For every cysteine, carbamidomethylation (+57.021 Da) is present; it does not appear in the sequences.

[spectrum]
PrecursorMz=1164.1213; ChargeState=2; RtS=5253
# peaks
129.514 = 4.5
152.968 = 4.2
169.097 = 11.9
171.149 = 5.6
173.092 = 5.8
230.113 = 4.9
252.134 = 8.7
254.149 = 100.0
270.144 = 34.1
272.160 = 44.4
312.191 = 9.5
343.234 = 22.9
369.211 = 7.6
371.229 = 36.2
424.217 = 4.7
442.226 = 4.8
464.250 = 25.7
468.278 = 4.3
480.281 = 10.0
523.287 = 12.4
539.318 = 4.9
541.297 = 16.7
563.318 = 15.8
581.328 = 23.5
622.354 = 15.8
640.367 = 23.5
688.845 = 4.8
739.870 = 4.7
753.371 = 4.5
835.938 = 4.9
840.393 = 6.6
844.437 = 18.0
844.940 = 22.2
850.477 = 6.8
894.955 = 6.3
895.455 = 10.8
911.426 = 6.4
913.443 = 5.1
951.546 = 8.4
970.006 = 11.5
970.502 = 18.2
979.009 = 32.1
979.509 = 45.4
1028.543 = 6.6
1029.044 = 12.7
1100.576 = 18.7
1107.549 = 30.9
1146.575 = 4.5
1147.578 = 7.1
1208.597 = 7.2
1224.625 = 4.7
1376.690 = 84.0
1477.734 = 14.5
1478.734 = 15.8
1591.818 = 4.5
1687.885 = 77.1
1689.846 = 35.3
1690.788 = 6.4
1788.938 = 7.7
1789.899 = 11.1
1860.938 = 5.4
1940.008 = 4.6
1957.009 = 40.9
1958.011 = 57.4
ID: ATVVPATPLTPATPVASGTMPGYK
Match confidence: 0.99
Mods: none
Monoisotopic mass: 2326.2243 Da
Mass error: +1.6 ppm
Bond coverage: 13 of 23
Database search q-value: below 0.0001
Ion assignments: 169.097: int. PA, 173.092: b(2), 252.134: int. PAT-H2O, 254.149: b(3)-H2O, 270.144: int. PAT, 272.160: b(3), 312.191: int. TPL, 343.234: a(4), 369.211: int. VPAT, 371.229: b(4), 464.250: y(4), 468.278: b(5), 480.281: int. PATPL, 539.318: b(6), 581.328: int. PATPLT, 622.354: b(7)-H2O, 640.367: b(7), 688.845: y(14) 2+, 840.393: y(8), 844.437: y(17) 2+, 844.940: y(17) 2+ iso1, 894.955: y(18) 2+, 895.455: y(18) 2+ iso1, 911.426: y(9), 951.546: b(10), 970.006: y(20)-H2O 2+, 970.502: y(20)-NH3 2+, 979.009: y(20) 2+, 979.509: y(20) 2+ iso1, 1028.543: y(21) 2+, 1029.044: y(21) 2+ iso1, 1107.549: y(11), 1208.597: y(12), 1376.690: y(14), 1477.734: y(15), 1478.734: y(15) iso1, 1687.885: y(17), 1788.938: y(18), 1957.009: y(20), 1958.011: y(20) iso1

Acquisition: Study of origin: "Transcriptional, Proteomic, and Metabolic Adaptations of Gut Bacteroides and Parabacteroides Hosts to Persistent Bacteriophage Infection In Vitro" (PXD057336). Proteolysis: trypsin. The peptide ions were fragmented by HCD; the mass spectrometer was Orbitrap Exploris 480.